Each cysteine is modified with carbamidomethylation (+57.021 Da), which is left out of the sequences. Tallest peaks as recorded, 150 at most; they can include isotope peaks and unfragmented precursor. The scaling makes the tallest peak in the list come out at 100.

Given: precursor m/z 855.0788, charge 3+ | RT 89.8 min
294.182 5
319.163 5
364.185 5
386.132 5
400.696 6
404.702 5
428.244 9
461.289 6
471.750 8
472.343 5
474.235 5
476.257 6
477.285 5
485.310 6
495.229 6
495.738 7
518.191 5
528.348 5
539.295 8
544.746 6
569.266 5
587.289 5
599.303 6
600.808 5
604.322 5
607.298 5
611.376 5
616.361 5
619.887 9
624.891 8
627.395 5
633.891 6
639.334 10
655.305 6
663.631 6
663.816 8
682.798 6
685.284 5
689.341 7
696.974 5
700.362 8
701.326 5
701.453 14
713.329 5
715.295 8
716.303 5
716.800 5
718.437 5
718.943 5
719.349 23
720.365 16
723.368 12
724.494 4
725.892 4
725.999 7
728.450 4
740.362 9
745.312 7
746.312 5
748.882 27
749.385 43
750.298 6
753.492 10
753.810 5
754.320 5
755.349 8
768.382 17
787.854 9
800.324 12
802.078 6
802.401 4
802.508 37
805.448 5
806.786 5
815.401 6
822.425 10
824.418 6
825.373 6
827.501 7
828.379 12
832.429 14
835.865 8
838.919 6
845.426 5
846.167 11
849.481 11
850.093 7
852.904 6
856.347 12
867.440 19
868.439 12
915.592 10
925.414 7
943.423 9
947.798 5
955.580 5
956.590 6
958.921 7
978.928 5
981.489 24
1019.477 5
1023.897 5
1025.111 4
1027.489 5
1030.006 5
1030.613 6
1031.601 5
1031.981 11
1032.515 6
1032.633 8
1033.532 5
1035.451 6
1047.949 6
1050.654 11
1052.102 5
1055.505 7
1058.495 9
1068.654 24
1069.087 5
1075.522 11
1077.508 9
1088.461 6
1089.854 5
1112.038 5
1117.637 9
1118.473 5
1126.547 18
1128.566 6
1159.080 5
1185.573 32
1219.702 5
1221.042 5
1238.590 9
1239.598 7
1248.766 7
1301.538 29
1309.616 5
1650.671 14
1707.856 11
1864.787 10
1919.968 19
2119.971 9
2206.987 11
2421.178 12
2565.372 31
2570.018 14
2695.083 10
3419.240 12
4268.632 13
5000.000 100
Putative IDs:
1) YTEYSALNLAQAYDQLDQLGMR 0.90
Chemical formula: C112H171N29O38S | Precursor mass error: +3.3 ppm | Observed mass: 2562.215 Da | Order not shown by the fragments: Y1-S5, N8-L9, D14-Q15, Q18-R22
Ion assignments: 604.322 y5, 719.349 y6, 832.429 y7, 1075.522 y9, 1238.590 y10, 1309.616 y11, 655.305 y11++, 1919.968 y17, 715.295 b6, 828.379 b7, 1055.505 b9, 1126.547 b10, 587.289 y5-NH3, 815.401 y7-NH3, 471.750 y8-H2O++, 1058.495 y9-NH3, 802.401 y14-H2O++, 716.303 b6 iso1, 1239.598 y10 iso1

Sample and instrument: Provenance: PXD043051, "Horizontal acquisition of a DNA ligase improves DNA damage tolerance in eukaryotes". The biological material was derived from Adineta vaga. Sample conditions: material: whole animal soluble protein extract. enzyme=trypsin. Spectra from timsTOF Pro.